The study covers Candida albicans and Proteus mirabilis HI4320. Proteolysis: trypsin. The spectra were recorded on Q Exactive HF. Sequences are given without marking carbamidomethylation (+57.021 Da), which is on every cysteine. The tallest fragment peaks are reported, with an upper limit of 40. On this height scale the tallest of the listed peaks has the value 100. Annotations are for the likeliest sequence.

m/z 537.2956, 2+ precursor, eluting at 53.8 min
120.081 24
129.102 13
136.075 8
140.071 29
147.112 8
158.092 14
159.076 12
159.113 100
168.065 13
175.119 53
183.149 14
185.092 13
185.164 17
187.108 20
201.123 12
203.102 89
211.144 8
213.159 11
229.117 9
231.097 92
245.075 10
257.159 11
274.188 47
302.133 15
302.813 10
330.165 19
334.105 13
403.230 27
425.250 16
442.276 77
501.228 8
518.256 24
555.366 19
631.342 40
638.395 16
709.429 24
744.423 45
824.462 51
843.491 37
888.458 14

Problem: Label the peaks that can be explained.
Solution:
* 231.097 = b2
* 203.102 = a2
* 175.119 = y1
* 274.188 = y2
* 744.423 = y6
* 631.342 = y5
* 843.491 = y7
* 403.230 = y3
* 518.256 = y4
* 330.165 = b3
* 185.164 = int VL-CO
* 158.092 = y1-NH3
* 201.123 = int EV-CO
* 257.159 = y2-NH3
* 213.159 = int VL
* 245.075 = int DE
* 229.117 = int EV
* 501.228 = y4-NH3

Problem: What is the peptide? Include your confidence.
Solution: {"TEVLIDEVR": "confident"}